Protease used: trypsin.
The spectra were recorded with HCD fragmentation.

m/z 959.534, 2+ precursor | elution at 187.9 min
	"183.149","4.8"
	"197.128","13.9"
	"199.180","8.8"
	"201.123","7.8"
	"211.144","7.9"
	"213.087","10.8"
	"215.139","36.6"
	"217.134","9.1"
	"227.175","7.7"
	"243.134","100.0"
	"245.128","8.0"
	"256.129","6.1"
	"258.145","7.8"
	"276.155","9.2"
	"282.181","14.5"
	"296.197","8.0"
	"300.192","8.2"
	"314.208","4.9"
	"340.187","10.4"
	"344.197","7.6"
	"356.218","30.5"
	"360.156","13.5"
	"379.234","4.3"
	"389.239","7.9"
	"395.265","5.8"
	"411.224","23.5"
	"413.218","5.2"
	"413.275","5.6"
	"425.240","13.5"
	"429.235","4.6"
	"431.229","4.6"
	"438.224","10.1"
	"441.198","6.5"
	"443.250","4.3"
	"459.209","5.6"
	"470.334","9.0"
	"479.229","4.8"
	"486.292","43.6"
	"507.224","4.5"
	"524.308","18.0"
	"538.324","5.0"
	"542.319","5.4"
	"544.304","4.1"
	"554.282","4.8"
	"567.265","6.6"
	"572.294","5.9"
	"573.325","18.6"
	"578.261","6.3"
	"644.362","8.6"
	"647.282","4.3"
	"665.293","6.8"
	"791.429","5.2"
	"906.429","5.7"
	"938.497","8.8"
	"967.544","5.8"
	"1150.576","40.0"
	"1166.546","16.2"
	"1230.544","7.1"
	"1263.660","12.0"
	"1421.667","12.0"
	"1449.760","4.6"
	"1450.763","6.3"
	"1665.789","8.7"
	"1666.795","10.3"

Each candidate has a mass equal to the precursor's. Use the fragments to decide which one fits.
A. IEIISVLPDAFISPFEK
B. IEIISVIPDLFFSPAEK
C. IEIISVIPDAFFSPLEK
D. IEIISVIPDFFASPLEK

Candidate D. Match counts for b and y ions: 7 for A, 7 for B, 10 for C and 12 for D.

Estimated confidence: 99%
Peak assignments: {"y2": 276.155, "y3": 389.239, "y4": 486.292, "y5": 573.325, "y6": 644.362, "y7": 791.429, "y8": 938.497, "y10": 1150.576, "y11": 1263.660, "y13": 1449.760, "b2": 243.134, "b3": 356.218, "y2-18": 258.145, "b5-18": 538.324, "a2": 215.139, "int. IP-28": 183.149, "int. II-28": 199.180, "int. IS": 201.123, "int. IP": 211.144, "int. PD": 213.087, "int. II": 227.175, "int. ASP": 256.129, "int. ISV-18": 282.181, "int. IIS-18": 296.197, "int. ISV": 300.192, "int. IIS": 314.208, "int. PLE": 340.187, "int. PDF": 360.156, "int. IISV": 413.275, "int. VIPD": 425.240, "int. EIIS": 443.250, "int. PDFF": 507.224, "int. PDFFA": 578.261, "int. PDFFAS": 665.293, "y13+i": 1450.763}